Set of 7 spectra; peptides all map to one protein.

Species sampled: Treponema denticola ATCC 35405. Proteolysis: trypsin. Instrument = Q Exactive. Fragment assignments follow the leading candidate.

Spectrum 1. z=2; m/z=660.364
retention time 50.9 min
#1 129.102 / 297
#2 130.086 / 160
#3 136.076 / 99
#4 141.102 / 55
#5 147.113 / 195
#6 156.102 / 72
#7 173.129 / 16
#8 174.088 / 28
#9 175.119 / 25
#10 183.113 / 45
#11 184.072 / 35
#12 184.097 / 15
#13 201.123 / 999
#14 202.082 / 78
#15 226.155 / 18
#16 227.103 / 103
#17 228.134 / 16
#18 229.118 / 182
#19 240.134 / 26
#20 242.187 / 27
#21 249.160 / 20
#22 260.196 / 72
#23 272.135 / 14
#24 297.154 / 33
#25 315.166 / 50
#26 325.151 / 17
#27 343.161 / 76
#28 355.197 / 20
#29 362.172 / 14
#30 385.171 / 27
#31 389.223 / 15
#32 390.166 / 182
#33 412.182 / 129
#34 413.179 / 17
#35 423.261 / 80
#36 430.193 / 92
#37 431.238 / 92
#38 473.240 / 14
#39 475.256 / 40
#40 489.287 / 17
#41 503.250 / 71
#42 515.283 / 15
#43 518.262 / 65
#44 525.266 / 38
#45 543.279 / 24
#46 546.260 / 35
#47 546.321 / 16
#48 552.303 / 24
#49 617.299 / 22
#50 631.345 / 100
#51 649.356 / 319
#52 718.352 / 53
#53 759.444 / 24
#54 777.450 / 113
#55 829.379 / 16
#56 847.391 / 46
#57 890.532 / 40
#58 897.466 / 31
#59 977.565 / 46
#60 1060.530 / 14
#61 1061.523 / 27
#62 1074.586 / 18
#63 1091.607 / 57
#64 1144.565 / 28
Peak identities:
- 201.123: a2
- 649.356: y5
- 129.102: y1-H2O
- 147.113: y1
- 390.166: int PEY
- 229.118: b2
- 130.086: y1-NH3
- 412.182: b4-H2O
- 777.450: y6
- 227.103: int PE
- 631.345: y5-H2O
- 136.076: imm(Y)
- 430.193: b4
- 423.261: y3
- 202.082: int NS
- 343.161: b3
- 260.196: y2
- 503.250: int PEYL
- 518.262: int KPEY
- 1091.607: y9
- 315.166: a3
- 977.565: y8
- 890.532: y7
- 525.266: b5-H2O
- 184.072: int NS-H2O
- 897.466: b8
- 174.088: int NS-CO
- 242.187: y2-H2O
- 552.303: y4
- 543.279: b5
- 759.444: y6-H2O
- 355.197: int KPE
- 1074.586: y9-NH3
- 226.155: int KP
- 489.287: y8 2+
- 325.151: b3-H2O
- 228.134: int IN
- 515.283: a5
- 1060.530: b9
Peptide: DINSIKPEYLK
Certainty: 99%
Probably mixed in: DIGDEKIM(ox)TIETADAANR [z=3] - y1 175.119, y4 431.238, y5 546.260, y6 617.299, y7 718.352, y8 847.391, y10 1061.523

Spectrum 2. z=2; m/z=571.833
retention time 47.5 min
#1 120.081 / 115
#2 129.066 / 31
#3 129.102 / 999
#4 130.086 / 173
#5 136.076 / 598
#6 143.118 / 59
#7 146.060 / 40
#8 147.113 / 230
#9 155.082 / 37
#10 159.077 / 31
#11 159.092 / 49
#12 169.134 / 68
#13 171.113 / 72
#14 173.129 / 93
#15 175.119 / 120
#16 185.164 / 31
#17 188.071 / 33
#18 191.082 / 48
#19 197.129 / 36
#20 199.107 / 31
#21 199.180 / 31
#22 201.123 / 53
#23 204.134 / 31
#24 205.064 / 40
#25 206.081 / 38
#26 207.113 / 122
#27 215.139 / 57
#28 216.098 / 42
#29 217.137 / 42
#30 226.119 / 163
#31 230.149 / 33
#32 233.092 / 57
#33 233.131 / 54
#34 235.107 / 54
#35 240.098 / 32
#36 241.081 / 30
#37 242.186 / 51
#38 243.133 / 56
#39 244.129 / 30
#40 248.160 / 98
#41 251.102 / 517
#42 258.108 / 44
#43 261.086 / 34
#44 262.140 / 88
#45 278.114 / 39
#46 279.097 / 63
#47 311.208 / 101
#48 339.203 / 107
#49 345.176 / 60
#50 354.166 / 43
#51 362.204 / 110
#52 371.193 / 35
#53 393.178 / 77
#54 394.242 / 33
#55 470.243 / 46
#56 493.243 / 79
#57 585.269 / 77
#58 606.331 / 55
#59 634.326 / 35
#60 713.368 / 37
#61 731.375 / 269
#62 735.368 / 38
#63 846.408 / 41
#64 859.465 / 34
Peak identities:
- 129.102: y1-H2O
- 731.375: y7
- 147.113: y1
- 130.086: y1-NH3
- 262.140: y2
- 393.178: y3
- 171.113: b2
- 143.118: a2
- 713.368: y7-H2O
- 634.326: y6
- 859.465: y8
- 244.129: y2-H2O
Peptide: IGLKPGAIMDK
Certainty: 99%

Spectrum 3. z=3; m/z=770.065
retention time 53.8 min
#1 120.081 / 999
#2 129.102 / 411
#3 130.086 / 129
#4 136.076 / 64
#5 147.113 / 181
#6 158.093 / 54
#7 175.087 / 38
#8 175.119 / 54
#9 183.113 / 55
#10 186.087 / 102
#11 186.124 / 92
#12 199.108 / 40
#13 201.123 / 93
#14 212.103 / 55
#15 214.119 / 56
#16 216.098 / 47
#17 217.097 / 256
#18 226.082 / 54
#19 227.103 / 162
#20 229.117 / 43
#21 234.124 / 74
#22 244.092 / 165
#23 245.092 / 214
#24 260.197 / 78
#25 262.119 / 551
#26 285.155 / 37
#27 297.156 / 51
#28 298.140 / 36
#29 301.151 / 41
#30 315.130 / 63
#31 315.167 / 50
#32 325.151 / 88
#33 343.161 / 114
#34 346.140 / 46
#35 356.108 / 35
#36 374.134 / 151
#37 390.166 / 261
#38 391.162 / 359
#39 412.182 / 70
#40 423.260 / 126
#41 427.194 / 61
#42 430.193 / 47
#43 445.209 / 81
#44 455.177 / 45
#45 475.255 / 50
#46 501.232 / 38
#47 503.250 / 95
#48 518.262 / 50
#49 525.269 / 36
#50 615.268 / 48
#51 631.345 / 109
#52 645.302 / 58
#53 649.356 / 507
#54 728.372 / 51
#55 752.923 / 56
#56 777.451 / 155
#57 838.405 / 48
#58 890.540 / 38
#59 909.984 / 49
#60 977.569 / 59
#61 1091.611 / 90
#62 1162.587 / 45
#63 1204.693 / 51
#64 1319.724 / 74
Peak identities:
- 120.081: imm(F)
- 262.119: b2
- 649.356: y5
- 129.102: y1-H2O
- 391.162: b3
- 390.166: int PEY
- 245.092: b2-NH3
- 147.113: y1
- 244.092: int NE
- 227.103: int PE
- 777.451: y6
- 374.134: b3-NH3
- 130.086: y1-NH3
- 423.260: y3
- 343.161: int NEV
- 631.345: y5-H2O
- 186.087: int NA
- 503.250: int PEYL
- 201.123: int SI
- 186.124: int GK
- 1091.611: y9
- 325.151: int NEV-H2O
- 260.197: y2
- 234.124: a2
- 1319.724: y11
- 136.076: imm(Y)
- 315.130: int NAE
- 977.569: y8
- 214.119: int VN
- 752.923: y13 2+
- 183.113: int SI-H2O
- 158.093: int NA-CO
- 226.082: int NE-H2O
- 297.156: int EGK-H2O
- 1204.693: y10
- 518.262: int KPEY
- 315.167: int EGK
- 909.984: y16 2+
- 216.098: int NE-CO
- 430.193: int EGKD
- 229.117: int EV
- 301.151: int GKD
- 199.108: int PE-CO
- 890.540: y7
- 285.155: int VNA
Peptide: FNEVNAEGKDINSIKPEYLK
Certainty: 99%

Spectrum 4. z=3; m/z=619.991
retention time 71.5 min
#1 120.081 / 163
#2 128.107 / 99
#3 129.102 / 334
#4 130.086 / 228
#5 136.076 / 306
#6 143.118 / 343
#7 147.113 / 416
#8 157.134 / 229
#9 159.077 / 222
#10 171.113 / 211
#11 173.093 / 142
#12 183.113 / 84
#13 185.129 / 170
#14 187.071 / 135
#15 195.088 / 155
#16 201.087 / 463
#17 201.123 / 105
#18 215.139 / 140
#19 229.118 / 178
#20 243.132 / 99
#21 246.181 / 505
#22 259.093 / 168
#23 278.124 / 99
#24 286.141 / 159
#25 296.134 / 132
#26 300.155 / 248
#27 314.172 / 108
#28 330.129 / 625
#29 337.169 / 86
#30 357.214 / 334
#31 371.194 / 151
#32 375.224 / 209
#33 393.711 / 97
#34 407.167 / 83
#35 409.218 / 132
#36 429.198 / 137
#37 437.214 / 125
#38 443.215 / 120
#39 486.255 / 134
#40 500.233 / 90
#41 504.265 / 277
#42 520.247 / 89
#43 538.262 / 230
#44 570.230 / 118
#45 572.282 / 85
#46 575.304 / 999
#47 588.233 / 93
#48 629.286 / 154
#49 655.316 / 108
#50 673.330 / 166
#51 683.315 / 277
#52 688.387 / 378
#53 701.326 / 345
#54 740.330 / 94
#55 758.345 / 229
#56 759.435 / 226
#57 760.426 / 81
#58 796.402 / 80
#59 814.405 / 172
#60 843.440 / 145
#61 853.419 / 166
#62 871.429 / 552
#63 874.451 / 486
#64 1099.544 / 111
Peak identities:
- 575.304: y5
- 330.129: int AEE
- 871.429: b8
- 246.181: y2
- 874.451: y8
- 201.087: int AE
- 147.113: y1
- 688.387: y6
- 701.326: b6
- 143.118: int LG-CO
- 129.102: y1-H2O
- 357.214: y3-H2O
- 136.076: imm(Y)
- 683.315: b6-H2O
- 504.265: y4
- 300.155: b3
- 538.262: b5
- 157.134: int AI-CO
- 130.086: y1-NH3
- 159.077: int EG-CO
- 171.113: int LG
- 375.224: y3
- 229.118: int ID
- 814.405: b7
- 185.129: int AI
- 259.093: int EE
- 673.330: a6
- 853.419: b8-H2O
- 286.141: int GID
- 195.088: int GH
- 371.194: int DAIA
- 843.440: a8
- 173.093: int AE-CO
- 215.139: a2
- 429.198: int AEEV
- 187.071: int EG
- 486.255: y4-H2O
- 296.134: int GHT
- 409.218: a4
- 437.214: b4
- 443.215: int IAEE
- 1099.544: b10
- 314.172: int IAE
- 201.123: int ID-CO
- 278.124: int GHT-H2O
- 243.132: b2
- 520.247: b5-H2O
- 796.402: b7-H2O
Peptide: IEGHTYLGIDAIAEEVK
Certainty: 99%

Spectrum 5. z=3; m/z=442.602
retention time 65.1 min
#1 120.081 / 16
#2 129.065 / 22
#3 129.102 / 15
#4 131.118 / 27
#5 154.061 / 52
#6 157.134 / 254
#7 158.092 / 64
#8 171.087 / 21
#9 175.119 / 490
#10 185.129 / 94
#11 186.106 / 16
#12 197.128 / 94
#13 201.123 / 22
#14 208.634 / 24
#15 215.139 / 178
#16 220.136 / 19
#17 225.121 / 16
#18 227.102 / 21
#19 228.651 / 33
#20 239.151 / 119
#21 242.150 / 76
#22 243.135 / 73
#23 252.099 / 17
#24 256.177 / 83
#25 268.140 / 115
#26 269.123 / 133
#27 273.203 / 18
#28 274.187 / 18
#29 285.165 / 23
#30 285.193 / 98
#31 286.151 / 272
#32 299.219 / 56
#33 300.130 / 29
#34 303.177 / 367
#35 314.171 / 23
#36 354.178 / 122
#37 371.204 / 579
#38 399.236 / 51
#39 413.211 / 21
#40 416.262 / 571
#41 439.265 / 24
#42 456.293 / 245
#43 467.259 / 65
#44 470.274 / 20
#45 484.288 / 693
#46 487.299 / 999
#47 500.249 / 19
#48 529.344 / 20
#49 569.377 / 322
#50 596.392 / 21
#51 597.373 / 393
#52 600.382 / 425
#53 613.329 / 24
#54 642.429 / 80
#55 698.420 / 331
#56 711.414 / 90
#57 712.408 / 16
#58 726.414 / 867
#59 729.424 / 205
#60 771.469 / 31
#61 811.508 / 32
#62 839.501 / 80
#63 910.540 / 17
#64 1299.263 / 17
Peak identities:
- 487.299: y4
- 726.414: b6
- 484.288: b4
- 371.204: b3
- 416.262: y3
- 175.119: y1
- 600.382: y5
- 597.373: b5
- 303.177: y2
- 698.420: a6
- 569.377: a5
- 286.151: y2-NH3
- 157.134: int IA-CO
- 456.293: a4
- 729.424: y6
- 215.139: int IE-CO
- 354.178: b3-NH3
- 239.151: b2-NH3
- 185.129: int IA
- 711.414: y6-H2O
- 256.177: b2
- 839.501: b7
- 242.150: int IQ
- 243.135: int IE
- 467.259: b4-NH3
- 158.092: y1-NH3
- 399.236: y3-NH3
- 811.508: a7
- 208.634: y3 2+
- 285.165: y2-H2O
- 314.171: int EIA
- 470.274: y4-NH3
- 910.540: b8
- 186.106: b3 2+
Peptide: VRDLIEIAIQR
Certainty: 99%

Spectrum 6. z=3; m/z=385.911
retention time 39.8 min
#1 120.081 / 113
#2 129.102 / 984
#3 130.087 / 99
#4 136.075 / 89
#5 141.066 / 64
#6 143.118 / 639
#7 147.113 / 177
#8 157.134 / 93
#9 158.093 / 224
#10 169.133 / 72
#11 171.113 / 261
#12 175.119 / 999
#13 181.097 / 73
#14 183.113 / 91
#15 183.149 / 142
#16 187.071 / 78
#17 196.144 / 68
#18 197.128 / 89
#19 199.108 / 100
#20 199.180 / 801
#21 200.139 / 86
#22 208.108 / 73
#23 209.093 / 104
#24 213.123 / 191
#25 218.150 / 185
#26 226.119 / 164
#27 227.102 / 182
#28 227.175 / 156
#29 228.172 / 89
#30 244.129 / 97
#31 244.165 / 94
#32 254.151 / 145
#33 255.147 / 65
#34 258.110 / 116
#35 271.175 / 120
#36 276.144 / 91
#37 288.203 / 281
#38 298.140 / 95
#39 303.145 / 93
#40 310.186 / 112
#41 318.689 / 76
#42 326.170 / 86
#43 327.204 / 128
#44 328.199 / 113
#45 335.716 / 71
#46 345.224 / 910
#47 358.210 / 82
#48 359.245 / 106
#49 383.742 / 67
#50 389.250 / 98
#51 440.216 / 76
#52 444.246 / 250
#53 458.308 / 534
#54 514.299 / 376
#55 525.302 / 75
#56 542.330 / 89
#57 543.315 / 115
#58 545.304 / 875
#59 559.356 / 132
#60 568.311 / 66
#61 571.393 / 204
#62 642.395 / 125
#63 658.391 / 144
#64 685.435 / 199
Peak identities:
- 175.119: y1
- 345.224: y3
- 458.308: y4
- 288.203: y2
- 158.093: y1-NH3
- 571.393: y5
- 685.435: y6
- 271.175: y2-NH3
- 328.199: y3-NH3
- 228.172: b2
- 326.170: b3-NH3
- 568.311: b5-NH3
Peptide: KVDKNLLGIR
Certainty: 99%

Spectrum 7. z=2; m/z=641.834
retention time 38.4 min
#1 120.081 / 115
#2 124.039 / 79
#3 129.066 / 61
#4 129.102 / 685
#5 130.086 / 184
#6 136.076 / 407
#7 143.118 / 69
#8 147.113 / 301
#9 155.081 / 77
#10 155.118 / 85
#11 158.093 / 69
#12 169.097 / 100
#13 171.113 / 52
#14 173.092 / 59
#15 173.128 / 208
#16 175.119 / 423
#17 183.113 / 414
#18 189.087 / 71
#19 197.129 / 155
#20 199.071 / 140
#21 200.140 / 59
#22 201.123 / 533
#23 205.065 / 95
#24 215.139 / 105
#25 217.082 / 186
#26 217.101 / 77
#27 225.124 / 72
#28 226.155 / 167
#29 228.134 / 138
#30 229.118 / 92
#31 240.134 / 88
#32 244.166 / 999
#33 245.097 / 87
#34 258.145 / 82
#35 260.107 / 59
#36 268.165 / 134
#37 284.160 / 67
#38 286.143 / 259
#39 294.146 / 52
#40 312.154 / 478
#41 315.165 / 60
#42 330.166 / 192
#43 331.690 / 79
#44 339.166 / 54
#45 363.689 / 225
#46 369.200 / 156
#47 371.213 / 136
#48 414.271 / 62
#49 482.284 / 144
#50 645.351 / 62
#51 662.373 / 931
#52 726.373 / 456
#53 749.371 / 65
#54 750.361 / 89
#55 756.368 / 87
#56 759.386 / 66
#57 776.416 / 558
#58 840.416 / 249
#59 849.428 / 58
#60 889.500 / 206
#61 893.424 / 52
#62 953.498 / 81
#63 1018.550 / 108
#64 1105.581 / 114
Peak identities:
- 662.373: y6-CH4SO
- 776.416: y7-CH4SO
- 201.123: b2
- 312.154: b3-H2O
- 726.373: y6
- 175.119: y1
- 183.113: b2-H2O
- 840.416: y7
- 363.689: y6 2+
- 173.128: a2
- 889.500: y8-CH4SO
- 330.166: b3
- 369.200: y3
- 482.284: y4
- 1105.581: y10-CH4SO
- 1018.550: y9-CH4SO
- 953.498: y8
- 331.690: y6-CH4SO 2+
- 158.093: y1-NH3
- 315.165: y5 2+
Peptide: LSEINPM(ox)LGHR
Certainty: 99%

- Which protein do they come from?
  Pyruvate, phosphate dikinase (TDE_0844, Q73PF5).

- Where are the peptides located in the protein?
  KVDKNLLGIR (19-28), IGLKPGAIMDK (174-184), FNEVNAEGKDINSIKPEYLK (264-283), DINSIKPEYLK (273-283), LSEINPMLGHR (649-659), IEGHTYLGIDAIAEEVK (716-732), VRDLIEIAIQR (811-821).

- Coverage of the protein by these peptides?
  Sequence coverage is 9% (80 of 935 residues).